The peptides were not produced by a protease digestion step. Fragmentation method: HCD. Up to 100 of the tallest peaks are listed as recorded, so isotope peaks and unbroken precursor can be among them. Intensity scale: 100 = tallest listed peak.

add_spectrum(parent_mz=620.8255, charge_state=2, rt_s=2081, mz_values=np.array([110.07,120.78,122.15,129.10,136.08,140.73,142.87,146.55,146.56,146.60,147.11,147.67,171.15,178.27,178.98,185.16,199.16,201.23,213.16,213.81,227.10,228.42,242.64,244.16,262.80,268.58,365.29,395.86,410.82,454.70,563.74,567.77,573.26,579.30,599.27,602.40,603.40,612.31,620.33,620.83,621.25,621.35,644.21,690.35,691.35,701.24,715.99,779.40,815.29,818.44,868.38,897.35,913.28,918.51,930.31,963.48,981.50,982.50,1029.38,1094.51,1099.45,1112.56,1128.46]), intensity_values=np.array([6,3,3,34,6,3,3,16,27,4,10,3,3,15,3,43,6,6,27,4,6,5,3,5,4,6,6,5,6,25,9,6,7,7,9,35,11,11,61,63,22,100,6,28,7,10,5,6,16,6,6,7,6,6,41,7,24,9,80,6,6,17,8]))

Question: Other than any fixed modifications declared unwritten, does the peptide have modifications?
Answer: No modification to report.

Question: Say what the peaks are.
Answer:
129.10  y(1)-H2O
136.08  Imm-Y
147.11  y(1)
612.31  prec-NH3++
620.83  prec++
690.35  y(6)
691.35  y(6) isotope
818.44  y(7)
981.50  y(8)
982.50  y(8) isotope
1112.56  y(9)

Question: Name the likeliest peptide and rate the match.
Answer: KMYKPEVSMK
ID confidence: 99%

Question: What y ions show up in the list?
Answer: y1, y6, y7, y8 and y9.

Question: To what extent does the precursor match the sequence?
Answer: Compared with the calculated m/z (620.8251), the error amounts to +0.7 ppm.

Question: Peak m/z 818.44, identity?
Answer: The peak at m/z 818.44 is assigned to y(7), which represents the last 7 residues (KPEVSMK), charge 1+.